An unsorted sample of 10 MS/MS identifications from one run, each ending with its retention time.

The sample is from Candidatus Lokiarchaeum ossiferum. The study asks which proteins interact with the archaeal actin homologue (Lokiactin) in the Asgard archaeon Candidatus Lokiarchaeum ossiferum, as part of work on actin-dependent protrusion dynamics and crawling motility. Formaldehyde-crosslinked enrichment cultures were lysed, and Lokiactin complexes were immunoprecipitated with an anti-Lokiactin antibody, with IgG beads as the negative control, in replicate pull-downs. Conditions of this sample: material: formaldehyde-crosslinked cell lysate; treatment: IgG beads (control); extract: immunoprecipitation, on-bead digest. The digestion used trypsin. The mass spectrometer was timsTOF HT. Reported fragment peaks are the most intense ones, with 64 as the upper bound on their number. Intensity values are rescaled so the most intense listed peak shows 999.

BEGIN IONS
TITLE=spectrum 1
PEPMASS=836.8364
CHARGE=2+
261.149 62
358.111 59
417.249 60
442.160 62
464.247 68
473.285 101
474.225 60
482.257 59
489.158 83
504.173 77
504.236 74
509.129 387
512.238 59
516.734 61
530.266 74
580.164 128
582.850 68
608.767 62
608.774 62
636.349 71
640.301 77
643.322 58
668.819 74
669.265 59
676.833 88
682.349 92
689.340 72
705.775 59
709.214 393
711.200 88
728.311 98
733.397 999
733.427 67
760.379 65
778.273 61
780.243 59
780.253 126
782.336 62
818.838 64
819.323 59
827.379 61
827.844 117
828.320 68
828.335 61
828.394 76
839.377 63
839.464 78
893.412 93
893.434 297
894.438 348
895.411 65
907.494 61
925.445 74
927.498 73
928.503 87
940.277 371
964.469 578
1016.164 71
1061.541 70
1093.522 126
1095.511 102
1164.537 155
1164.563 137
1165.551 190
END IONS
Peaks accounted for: 473.285 y4, 636.349 y5, 733.397 y6, 893.434 y7, 964.469 y8, 1093.522 y9, 1164.537 y10, 728.311 y12++, 509.129 b4, 580.164 b5, 709.214 b6, 780.243 b7, 940.277 b8, 474.225 y8-NH3++, 827.844 prec-H2O++, 828.320 prec-NH3++
Putative IDs:
1. C[Carbamidomethyl]GMC[Carbamidomethyl]AEAC[Carbamidomethyl]PYNAIR (99%)
Recorded at 34.2 min

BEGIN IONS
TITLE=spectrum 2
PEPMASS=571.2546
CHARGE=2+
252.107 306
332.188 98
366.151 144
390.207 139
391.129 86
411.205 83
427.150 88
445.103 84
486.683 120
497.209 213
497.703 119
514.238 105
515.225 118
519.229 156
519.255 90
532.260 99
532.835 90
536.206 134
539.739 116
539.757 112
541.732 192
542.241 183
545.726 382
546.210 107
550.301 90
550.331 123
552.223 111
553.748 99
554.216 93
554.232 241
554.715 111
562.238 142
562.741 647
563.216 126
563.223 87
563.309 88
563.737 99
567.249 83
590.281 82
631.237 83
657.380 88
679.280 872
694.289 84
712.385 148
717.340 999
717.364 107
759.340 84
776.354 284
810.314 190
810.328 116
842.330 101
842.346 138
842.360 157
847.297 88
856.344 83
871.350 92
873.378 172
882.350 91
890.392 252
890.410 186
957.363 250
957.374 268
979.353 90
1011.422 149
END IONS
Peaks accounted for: 332.188 y3, 590.281 y5, 776.354 y6, 890.392 y7, 514.238 y8++, 252.107 b2, 366.151 b3, 552.223 b4, 810.314 b6, 759.340 y6-NH3, 873.378 y7-NH3, 562.741 prec-NH3++
Putative IDs:
1. NHNWEEANK (99%)
Recorded at 14.5 min

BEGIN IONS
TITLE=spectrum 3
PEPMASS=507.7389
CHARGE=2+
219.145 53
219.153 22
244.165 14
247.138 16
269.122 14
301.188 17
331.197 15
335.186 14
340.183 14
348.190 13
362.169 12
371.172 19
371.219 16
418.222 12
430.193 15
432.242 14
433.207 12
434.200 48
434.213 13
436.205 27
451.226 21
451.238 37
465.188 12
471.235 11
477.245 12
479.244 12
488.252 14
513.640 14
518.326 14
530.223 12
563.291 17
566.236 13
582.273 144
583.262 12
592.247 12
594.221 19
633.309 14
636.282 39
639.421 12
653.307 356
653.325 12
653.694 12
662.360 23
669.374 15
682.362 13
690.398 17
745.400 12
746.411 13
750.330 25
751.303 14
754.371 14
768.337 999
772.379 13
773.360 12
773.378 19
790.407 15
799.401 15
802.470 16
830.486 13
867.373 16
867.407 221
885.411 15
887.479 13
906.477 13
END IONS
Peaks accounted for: 451.226 y3, 582.273 y4, 653.307 y5, 768.337 y6, 867.407 y7, 434.200 y7++, 362.169 b3, 433.207 b4, 636.282 y5-NH3, 750.330 y6-H2O, 751.303 y6-NH3, 219.153 a2
Putative IDs:
1. FVDAMFER (99%)
Recorded at 40.0 min

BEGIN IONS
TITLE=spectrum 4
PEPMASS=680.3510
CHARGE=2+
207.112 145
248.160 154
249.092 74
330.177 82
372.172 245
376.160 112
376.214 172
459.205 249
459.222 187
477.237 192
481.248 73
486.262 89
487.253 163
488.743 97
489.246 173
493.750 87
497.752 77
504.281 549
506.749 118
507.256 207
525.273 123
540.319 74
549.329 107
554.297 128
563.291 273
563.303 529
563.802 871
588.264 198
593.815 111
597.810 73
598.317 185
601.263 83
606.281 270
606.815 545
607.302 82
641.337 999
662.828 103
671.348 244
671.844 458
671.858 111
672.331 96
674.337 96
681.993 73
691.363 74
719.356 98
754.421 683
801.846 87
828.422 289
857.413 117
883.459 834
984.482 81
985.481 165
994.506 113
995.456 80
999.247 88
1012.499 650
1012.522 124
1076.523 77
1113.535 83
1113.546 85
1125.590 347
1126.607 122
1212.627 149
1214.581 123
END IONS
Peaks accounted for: 248.160 y2, 376.214 y3, 504.281 y4, 641.337 y5, 754.421 y6, 883.459 y7, 1012.499 y8, 506.749 y8++, 1125.590 y9, 563.303 y9++, 1212.627 y10, 606.815 y10++, 477.237 b4, 606.281 b5, 719.356 b6, 984.482 b8, 607.302 b10++, 486.262 y4-H2O, 487.253 y4-NH3, 994.506 y8-H2O, 497.752 y8-H2O++, 554.297 y9-H2O++, 597.810 y10-H2O++, 330.177 b3-H2O, 459.222 b4-H2O, 588.264 b5-H2O, 207.112 a2, 691.363 a6, 671.348 prec-H2O++, 671.844 prec-NH3++
Putative IDs:
1. FSLEEIHQQTK (99%)
Recorded at 33.4 min

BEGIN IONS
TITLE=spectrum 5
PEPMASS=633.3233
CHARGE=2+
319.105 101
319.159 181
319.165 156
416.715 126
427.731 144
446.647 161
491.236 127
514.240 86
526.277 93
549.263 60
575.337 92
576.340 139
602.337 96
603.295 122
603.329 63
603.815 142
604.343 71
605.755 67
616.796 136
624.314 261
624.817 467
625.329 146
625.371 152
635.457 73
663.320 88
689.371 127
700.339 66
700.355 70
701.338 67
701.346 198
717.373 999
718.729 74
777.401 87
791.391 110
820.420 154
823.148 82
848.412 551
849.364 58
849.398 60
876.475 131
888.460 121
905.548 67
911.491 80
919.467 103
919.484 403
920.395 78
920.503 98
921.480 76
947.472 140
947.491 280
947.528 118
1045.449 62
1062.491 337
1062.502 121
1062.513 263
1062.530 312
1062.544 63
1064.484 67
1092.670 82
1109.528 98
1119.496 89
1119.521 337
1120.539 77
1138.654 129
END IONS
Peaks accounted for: 319.159 y3, 549.263 y5, 663.320 y6, 1109.528 y10, 603.329 b5, 717.373 b6, 848.412 b7, 947.472 b8, 1062.502 b9, 1119.521 b10, 700.339 b6-NH3, 689.371 a6, 919.484 a8, 624.314 prec-H2O++, 624.817 prec-NH3++
Putative IDs:
1. RMTTINMVDGK (99%)
Recorded at 28.0 min

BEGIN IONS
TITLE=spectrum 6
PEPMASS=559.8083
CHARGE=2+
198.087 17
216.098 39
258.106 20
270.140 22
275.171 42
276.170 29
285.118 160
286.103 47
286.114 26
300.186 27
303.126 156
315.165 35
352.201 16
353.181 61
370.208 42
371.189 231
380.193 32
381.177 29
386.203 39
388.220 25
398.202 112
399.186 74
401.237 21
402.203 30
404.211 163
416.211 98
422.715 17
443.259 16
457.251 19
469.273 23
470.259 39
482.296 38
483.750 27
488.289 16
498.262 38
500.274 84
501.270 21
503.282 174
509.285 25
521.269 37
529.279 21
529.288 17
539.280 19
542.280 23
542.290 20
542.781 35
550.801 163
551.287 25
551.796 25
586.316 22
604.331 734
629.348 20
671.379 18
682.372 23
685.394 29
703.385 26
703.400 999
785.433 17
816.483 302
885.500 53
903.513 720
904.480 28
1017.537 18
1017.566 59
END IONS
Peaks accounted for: 275.171 y3, 404.211 y4, 503.282 y5, 604.331 y6, 703.400 y7, 352.201 y7++, 816.483 y8, 903.513 y9, 1017.566 y10, 509.285 y10++, 216.098 b2, 303.126 b3, 416.211 b4, 386.203 y4-H2O, 586.316 y6-H2O, 685.394 y7-H2O, 885.500 y9-H2O, 443.259 y9-H2O++, 500.274 y10-H2O++, 198.087 b2-H2O, 285.118 b3-H2O, 286.103 b3-NH3, 398.202 b4-H2O, 399.186 b4-NH3, 498.262 b5-NH3, 388.220 a4, 550.801 prec-H2O++, 551.287 prec-NH3++, 258.106 internal EAG, 315.165 internal NSL, 401.237 internal SLVT
Putative IDs:
1. TNSLVTVEAGK (99%)
Recorded at 28.5 min

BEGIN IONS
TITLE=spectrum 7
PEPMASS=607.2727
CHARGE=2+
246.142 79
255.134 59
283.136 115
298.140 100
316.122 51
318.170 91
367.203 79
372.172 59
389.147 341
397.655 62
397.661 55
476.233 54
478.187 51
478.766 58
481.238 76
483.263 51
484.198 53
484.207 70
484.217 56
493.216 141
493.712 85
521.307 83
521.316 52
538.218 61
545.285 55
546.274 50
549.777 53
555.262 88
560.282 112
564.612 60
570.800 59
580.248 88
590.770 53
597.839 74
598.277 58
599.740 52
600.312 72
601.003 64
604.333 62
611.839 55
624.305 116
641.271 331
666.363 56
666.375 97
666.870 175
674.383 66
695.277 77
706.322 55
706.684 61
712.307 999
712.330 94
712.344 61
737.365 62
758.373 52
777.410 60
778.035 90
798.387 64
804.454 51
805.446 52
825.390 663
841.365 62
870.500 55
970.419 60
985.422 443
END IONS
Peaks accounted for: 481.238 y4, 641.271 y5, 712.307 y6, 825.390 y7, 985.422 y8, 493.216 y8++, 389.147 b3, 695.277 y6-NH3, 484.217 b4-H2O, 555.262 b5-H2O
Putative IDs:
1. DLC[Carbamidomethyl]LAC[Carbamidomethyl]YNGK (99%)
Recorded at 34.4 min

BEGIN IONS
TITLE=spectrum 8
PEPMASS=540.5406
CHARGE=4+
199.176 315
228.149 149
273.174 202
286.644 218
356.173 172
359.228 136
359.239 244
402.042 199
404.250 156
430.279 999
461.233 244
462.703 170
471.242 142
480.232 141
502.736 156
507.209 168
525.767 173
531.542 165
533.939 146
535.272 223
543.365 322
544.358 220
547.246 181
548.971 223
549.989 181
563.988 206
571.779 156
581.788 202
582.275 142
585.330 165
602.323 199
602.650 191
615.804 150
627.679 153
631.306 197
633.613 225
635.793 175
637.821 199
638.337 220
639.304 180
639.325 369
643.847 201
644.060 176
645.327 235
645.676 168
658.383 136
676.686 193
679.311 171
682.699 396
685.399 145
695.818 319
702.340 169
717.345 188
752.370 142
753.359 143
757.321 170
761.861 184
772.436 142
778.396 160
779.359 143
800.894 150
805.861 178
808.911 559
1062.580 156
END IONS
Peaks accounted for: 359.239 y3, 430.279 y4, 543.365 y5, 658.383 y6, 772.436 y7, 682.699 y18+++, 471.242 b4, 1062.580 b9, 637.821 b11++, 808.911 b14++
Putative IDs:
1. LLEDLHNRAPDLNDLAIAR (99%)
Recorded at 46.6 min

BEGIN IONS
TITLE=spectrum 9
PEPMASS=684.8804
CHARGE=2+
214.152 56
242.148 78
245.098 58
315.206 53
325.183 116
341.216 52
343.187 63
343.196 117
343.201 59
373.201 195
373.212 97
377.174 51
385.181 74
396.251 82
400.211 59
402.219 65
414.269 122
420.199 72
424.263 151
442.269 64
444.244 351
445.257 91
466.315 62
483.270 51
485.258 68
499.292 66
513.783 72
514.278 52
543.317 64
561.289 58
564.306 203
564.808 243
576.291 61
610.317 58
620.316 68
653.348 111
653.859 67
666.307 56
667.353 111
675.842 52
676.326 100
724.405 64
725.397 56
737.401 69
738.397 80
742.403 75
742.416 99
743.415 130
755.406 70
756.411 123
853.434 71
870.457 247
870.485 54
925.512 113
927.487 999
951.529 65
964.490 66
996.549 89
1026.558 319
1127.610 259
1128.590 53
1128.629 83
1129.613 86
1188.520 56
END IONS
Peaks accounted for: 373.212 y3, 444.244 y4, 543.317 y5, 742.403 y7, 870.457 y8, 927.487 y9, 1026.558 y10, 513.783 y10++, 1127.610 y11, 564.306 y11++, 242.148 b3, 343.196 b4, 442.269 b5, 499.292 b6, 755.406 b8, 925.512 b10, 996.549 b11, 724.405 y7-H2O, 725.397 y7-NH3, 853.434 y8-NH3, 325.183 b4-H2O, 424.263 b5-H2O, 610.317 b7-NH3, 737.401 b8-H2O, 214.152 a3, 414.269 a5, 385.181 internal GQQA, 564.808 y11++ isotope
Putative IDs:
1. AGITVGQQAVAPEK (99%)
Recorded at 29.7 min

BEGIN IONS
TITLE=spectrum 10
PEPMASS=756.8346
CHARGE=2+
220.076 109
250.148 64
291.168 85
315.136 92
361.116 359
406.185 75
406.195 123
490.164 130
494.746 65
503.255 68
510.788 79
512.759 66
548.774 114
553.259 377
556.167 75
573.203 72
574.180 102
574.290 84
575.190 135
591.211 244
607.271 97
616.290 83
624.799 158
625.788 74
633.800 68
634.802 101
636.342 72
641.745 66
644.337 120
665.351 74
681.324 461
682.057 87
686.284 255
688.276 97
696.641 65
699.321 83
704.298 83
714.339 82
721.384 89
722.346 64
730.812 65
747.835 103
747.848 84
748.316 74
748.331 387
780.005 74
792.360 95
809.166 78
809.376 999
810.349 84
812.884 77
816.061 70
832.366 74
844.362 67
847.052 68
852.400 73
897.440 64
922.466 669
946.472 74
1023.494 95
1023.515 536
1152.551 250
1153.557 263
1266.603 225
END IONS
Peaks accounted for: 291.168 y3, 406.195 y4, 553.259 y5, 681.324 y6, 809.376 y7, 922.466 y8, 1023.515 y9, 1152.551 y10, 1266.603 y11, 633.800 y11++, 699.321 y12++, 361.116 b3, 490.164 b4, 591.211 b5, 704.298 b6, 832.366 b7, 792.360 y7-NH3, 503.255 y9-H2O++, 624.799 y11-H2O++, 573.203 b5-H2O, 574.180 b5-NH3, 686.284 b6-H2O, 747.835 prec-H2O++, 748.316 prec-NH3++, 1153.557 y10 isotope
Putative IDs:
1. DMNETLQQFDGSK (99%)
Recorded at 39.7 min